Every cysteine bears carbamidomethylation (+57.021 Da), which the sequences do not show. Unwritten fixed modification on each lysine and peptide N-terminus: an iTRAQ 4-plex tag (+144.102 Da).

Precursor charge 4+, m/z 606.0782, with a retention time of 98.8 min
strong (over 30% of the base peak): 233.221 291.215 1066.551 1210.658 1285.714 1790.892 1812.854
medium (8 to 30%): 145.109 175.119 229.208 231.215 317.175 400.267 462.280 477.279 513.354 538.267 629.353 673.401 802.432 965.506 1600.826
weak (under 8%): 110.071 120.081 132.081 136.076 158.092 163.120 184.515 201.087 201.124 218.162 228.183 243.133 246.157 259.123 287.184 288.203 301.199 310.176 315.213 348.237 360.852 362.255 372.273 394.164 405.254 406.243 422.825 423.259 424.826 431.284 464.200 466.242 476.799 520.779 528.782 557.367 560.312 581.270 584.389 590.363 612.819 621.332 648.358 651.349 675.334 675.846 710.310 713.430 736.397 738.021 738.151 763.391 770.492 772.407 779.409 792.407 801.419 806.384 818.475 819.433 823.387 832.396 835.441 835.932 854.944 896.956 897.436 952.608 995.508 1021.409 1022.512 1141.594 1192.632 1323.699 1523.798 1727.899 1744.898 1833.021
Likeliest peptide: AALLAEANAEVKEIEDQYR
Probability: 90%
Modified residues: only the fixed ones; Formula: C100[13C]6H173N27[15N]2O35; Monoisotopic mass: 2420.2791 Da; Error: +1.9 ppm; Matched intensity: 15%; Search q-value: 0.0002; Neutral mass: 2420.284 Da
Explained peaks:
ion	m/z
immonium Y	136.08
whole tag	145.11
y1-NH3	158.09
y1	175.12
b2	287.18
a3	372.27
b3	400.27
y3	466.24
b4	513.35
y4	581.27
b5	584.39
y8++	612.82
y5	710.31
b6	713.43
y6	823.39
y13++	854.94
y9	1323.70
y11	1523.80
Probably mixed in: TYEIQASVR/2 at m/z 605.83, with b3 538.27, y5 560.31, b4 651.35, y6 673.40, b5 779.41, y8 965.51

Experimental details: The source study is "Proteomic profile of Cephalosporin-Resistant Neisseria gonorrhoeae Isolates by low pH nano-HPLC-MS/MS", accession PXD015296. The sample was taken from Neisseria gonorrhoeae. Sample details: material: cells; medium: GC agar; time: 20 h growth; extract: whole-cell lysate, tryptic peptides; itraq channels: reference strain ATCC 49226 (114) and three cephalosporin-resistant clinical isolates (115, 116, 117). The digest was prepared with trypsin. Recorded on Q Exactive.